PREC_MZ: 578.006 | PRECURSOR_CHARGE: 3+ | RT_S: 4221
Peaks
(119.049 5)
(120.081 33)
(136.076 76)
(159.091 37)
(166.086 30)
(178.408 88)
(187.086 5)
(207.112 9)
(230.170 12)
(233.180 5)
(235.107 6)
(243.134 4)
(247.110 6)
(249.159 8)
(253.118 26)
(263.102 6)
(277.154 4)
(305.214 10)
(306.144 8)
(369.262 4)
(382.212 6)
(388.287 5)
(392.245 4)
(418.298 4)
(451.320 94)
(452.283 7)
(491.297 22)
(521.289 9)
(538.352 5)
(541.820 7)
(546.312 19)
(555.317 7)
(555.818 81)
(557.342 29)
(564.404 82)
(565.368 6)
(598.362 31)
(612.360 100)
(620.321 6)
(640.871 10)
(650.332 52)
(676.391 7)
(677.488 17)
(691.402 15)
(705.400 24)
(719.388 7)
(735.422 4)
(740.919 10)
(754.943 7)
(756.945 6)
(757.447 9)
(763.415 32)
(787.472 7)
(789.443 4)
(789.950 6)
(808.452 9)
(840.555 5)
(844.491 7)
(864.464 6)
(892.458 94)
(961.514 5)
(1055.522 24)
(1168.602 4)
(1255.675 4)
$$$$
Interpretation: [+304.2071]-SEEIEYLLK[+304.2071], 99%
Modified residues: a TMTpro tag on the N-terminus and a TMTpro tag on K9; Calculated mass: 1730.9951 Da; Explained intensity: 40%; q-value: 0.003; Neutral mass: 1730.996 Da; Termini: one end was not made by the enzyme; Residues whose order the peaks leave open: none
Peak labels: 136.076: Imm-Y, 305.214: intact tag, 392.245: b1, 451.320: y1, 521.289: b2, 564.404: y2, 650.332: b3, 677.488: y3, 735.422: a4, 763.415: b4, 840.555: y4, 864.464: a5, 892.458: b5, 1055.522: b6, 1168.602: b7

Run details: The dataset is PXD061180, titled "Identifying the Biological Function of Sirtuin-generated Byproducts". The material is from Homo sapiens. Sample conditions: strain: HCT116; material: cell lysate; extract: soluble fraction after 48-58 °C heat gradient; multiplexed treatments: water control, O-acetyl-ADP-ribose, ADP-ribose, nicotinamide, NAD, AMP (1 mM each). The proteins had been digested by trypsin. Which instrument and fragmentation? Orbitrap Fusion Lumos and HCD.